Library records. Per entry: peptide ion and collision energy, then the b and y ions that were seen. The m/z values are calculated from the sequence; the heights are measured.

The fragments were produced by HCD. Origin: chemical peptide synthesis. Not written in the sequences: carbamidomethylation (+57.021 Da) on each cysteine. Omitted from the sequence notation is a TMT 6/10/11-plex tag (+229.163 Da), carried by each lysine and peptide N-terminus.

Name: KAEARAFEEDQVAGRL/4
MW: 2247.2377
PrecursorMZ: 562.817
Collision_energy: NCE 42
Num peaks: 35
132.102 7 y1
288.203 3 y2
294.218 12 b1^2
329.736 7 b2^2
338.887 15 b5^3
345.224 17 y3
362.566 3 b6^3
394.258 30 b3^2
411.589 3 b7^3
416.262 65 y4
429.776 14 b4^2
454.603 14 b8^3
497.617 15 b9^3
507.827 3 b5^2
515.330 32 y5
535.959 100 b10^3
543.345 2 b6^2
578.646 27 b11^3
587.428 3 b1
611.668 5 b12^3
616.879 2 b7^2
643.389 32 y6
654.355 9 b14^3
681.401 6 b8^2
731.376 6 y13^2
745.922 5 b9^2
758.416 10 y7
787.508 3 b3
803.435 41 b10^2
831.416 2 y15^2
867.465 12 b11^2
887.458 7 y8
1016.501 3 y9
1163.569 3 y10
1234.606 3 y11

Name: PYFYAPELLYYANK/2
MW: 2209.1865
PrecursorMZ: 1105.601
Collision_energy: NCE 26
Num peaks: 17
376.276 19 y1
561.356 15 y3
637.355 40 b3
724.419 20 y4
800.418 43 b4
871.455 100 b5
887.482 14 y5
1000.567 14 y6
1097.551 13 b7
1113.651 9 y7
1210.635 13 b8
1323.719 9 b9
1339.746 61 y9
1410.783 20 y10
1486.782 9 b10
1573.846 8 y11
1720.915 9 y12

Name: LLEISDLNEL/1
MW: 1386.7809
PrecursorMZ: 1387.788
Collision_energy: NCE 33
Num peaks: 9
343.254 34 b1
456.338 30 b2
585.381 94 b3
698.465 48 b4
785.497 21 b5
900.524 100 b6
1013.608 26 b7
1127.651 20 b8
1256.694 18 b9

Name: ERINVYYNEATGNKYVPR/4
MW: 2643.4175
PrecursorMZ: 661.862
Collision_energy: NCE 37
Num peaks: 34
175.119 39 y1
258.161 23 b2^2
272.172 84 y2
359.213 8 b1
371.240 15 y3
371.724 30 b4^2
421.258 23 b5^2
446.284 10 y5^2
502.790 77 b6^2
515.314 4 b2
531.817 26 y7^2
534.303 24 y4
582.340 41 y8^2
584.322 50 b7^2
617.859 94 y9^2
641.343 78 b8^2
682.380 37 y10^2
704.381 40 b14^3
705.864 100 b9^2
739.402 77 y11^2
741.383 32 b10^2
758.735 29 b15^3
762.745 7 y17^3
791.758 15 b16^3
791.907 7 b11^2
820.418 8 b12^2
820.933 58 y12^2
824.109 24 b17^3
841.509 12 b5
877.439 8 b13^2
902.465 21 y13^2
951.999 6 y14^2
1004.573 12 b6
1062.626 8 y7

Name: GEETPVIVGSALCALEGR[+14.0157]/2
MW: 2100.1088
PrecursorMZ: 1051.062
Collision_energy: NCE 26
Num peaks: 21
189.135 10 y1
246.156 42 y2
287.192 8 b1
375.199 9 y3
416.234 21 b2
545.277 55 b3
646.325 100 b4
719.350 8 y6
832.435 8 y7
842.446 29 b6
843.448 6 y16^2
903.472 10 y8
955.530 42 b7
990.504 8 y9
1047.525 66 y10
1054.598 64 b8
1146.594 39 y11
1259.678 19 y12
1382.773 9 b12
1455.799 70 y14
1556.846 21 y15

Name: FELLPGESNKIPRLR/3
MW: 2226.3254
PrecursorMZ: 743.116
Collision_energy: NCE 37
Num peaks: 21
175.119 100 y1
288.203 13 y2
377.239 33 b1
506.281 73 b2
506.353 7 y6^2
541.357 27 y4
606.891 47 y8^2
619.365 87 b3
654.441 7 y5
671.412 13 y9^2
732.449 100 b4
748.449 80 y11^2
787.453 27 b10^2
804.991 20 y12^2
843.995 33 b11^2
861.533 27 y13^2
886.524 7 b6
926.054 20 y14^2
970.572 7 b13^2
1015.566 20 b7
1027.114 47 b14^2

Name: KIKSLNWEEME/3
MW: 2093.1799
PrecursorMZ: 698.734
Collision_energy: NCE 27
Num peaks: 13
148.060 34 y1
279.101 43 y2
294.218 6 b1^2
408.144 6 y3
529.389 11 b3^2
537.186 3 y4
572.905 3 b4^2
629.447 20 b5^2
686.468 46 b6^2
779.508 20 b7^2
844.029 54 b8^2
908.550 100 b9^2
974.071 17 b10^2

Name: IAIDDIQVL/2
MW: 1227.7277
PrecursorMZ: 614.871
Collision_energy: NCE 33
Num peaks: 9
132.102 5 y1
231.170 15 y2
343.254 4 b1
414.291 6 b2
527.375 12 b3
642.402 10 b4
757.429 100 b5
870.513 36 b6
998.572 33 b7

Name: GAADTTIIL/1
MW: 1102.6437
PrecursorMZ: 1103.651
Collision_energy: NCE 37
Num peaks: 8
287.192 12 b1
358.229 23 b2
429.266 16 b3
544.293 100 b4
645.341 40 b5
746.388 66 b6
859.472 27 b7
972.556 15 b8

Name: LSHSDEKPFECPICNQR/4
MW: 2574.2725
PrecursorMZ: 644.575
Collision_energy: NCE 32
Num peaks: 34
175.119 15 y1
284.176 11 b3^2
303.178 2 y2
327.692 9 b4^2
343.254 7 b1
385.206 17 b5^2
394.198 28 y6^2
417.220 9 y3
419.240 46 b7^3
430.286 11 b2
449.727 13 b6^2
451.591 11 b8^3
474.213 7 y7^2
500.613 15 b9^3
543.628 35 b10^3
577.251 61 y4
596.971 30 b11^3
628.356 100 b7^2
660.795 4 y10^2
690.335 20 y5
750.417 13 b9^2
769.404 7 b5
787.388 89 y6
814.938 33 b10^2
839.424 4 y11^2
894.953 22 b11^2
898.447 4 b6
903.945 4 y12^2
947.419 17 y7
961.459 4 y13^2
1004.975 7 y14^2
1076.461 7 y8
1223.530 2 y9
1320.582 7 y10

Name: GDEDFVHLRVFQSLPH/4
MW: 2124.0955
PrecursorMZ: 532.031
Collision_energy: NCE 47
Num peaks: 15
156.077 100 y1
253.130 49 y2
287.192 5 b1
402.219 35 b2
433.561 4 b9^3
515.246 3 b7^2
531.261 16 b3
575.302 2 y14^3
646.288 69 b4
649.838 3 b9^2
699.372 1 b10^2
772.907 2 b11^2
793.357 11 b5
836.936 1 b12^2
892.425 5 b6